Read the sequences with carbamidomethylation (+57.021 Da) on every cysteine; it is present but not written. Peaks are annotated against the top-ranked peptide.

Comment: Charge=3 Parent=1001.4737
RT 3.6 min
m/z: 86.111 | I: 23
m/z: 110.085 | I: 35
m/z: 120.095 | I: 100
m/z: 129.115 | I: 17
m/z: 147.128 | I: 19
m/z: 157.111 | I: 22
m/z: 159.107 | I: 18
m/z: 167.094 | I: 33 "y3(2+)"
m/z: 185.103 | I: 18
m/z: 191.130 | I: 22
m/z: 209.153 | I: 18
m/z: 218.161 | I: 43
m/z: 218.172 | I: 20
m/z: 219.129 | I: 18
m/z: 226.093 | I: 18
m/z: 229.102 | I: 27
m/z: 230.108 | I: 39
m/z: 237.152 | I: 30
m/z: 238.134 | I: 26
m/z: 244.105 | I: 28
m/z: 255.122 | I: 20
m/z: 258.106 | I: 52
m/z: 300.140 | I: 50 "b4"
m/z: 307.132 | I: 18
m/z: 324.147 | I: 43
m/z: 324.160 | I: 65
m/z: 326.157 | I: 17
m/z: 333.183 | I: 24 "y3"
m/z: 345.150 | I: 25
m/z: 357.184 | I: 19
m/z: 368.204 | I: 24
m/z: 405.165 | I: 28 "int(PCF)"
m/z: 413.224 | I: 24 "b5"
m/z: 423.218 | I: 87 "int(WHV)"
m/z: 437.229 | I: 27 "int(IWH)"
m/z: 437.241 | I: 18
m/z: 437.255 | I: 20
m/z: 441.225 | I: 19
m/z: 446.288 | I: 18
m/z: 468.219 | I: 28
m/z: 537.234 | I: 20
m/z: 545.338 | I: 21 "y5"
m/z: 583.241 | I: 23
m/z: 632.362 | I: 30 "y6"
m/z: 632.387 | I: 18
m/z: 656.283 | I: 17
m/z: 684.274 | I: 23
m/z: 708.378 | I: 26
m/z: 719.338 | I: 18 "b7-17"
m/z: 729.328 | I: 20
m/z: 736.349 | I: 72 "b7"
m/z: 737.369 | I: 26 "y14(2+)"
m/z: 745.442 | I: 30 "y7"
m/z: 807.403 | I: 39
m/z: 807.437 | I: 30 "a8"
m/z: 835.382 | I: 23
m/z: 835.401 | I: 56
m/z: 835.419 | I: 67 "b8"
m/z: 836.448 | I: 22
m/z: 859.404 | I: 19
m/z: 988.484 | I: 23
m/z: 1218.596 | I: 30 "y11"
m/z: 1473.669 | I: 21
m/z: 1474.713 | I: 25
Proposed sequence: GGNAIWHVPCFAAFPSATENELSVLDAK with an M+1 precursor 0.60 / GGNAIWHVPCFAAFPSATEN(deam)ELSVLDAK 0.10
Neutral mass: 3001.399 Da (M+1 peak)

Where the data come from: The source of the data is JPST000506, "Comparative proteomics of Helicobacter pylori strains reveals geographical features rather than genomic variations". Sample details: organism: Helicobacter pylori. Protease for the digest: trypsin.